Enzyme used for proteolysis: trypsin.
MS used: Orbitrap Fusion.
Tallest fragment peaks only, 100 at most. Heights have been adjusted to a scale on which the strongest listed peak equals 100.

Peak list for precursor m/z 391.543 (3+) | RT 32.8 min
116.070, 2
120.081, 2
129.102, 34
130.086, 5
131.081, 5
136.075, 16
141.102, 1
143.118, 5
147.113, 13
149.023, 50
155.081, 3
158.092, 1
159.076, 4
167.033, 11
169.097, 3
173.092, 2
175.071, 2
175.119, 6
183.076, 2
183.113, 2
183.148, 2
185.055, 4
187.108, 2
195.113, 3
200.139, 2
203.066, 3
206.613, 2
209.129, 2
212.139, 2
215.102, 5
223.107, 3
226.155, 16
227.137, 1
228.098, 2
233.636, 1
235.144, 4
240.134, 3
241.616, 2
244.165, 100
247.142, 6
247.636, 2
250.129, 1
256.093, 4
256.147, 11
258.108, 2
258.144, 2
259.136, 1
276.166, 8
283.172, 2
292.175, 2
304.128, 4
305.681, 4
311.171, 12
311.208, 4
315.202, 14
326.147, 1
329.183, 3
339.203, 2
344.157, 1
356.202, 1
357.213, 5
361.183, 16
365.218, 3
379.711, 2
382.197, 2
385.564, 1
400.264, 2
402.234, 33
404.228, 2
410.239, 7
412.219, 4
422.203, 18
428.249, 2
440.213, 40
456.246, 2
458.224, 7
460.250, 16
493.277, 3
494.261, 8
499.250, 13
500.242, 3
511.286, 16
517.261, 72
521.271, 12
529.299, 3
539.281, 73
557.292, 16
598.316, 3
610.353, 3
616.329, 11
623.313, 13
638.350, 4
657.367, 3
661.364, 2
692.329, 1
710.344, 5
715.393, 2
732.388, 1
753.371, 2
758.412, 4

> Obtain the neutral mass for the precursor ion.
That works out to 1171.607 Da: (m/z − 1.00728) × 3.

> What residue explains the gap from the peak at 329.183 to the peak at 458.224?
Spacing 129.041 -> glutamate (E), residue mass 129.043.

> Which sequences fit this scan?
EAKEVVDSAPK - 99%

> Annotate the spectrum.
mz,ion
244.165,y2
539.281,b5-H2O
517.261,y5
440.213,b4-H2O
129.102,y1-H2O
402.234,y4
557.292,b5
226.155,y2-H2O
315.202,y3
499.250,y5-H2O
147.113,y1
311.171,b3-H2O
616.329,y6
458.224,b4
357.213,internal-KEV
131.081,internal-SA-CO
215.102,internal-VD
130.086,y1-NH3
638.350,b6-H2O
159.076,internal-SA
185.055,internal-DS-H2O
529.299,a5
240.134,internal-KE-H2O
169.097,internal-AP
203.066,internal-DS
329.183,b3
598.316,y6-H2O
175.071,internal-DS-CO
428.249,internal-AKEV
183.076,b2-H2O
187.108,internal-VD-CO
173.092,a2
200.139,internal-AK
258.144,internal-KE
715.393,y7
339.203,internal-KEV-H2O
753.371,b7-H2O
250.129,y5-H2O²⁺
141.102,internal-AP-CO
227.137,y2-NH3
259.136,y5²⁺

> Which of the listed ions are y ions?
y1, y2, y3, y4, y5, y6 and y7.

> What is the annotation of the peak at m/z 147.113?
That peak, m/z 147.113, is y1: the last residue (K), charge 1+.

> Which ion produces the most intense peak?
The ion y2 accounts for m/z 244.165: the last 2 residues (PK), charge 1+.

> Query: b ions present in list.
b3, b4 and b5.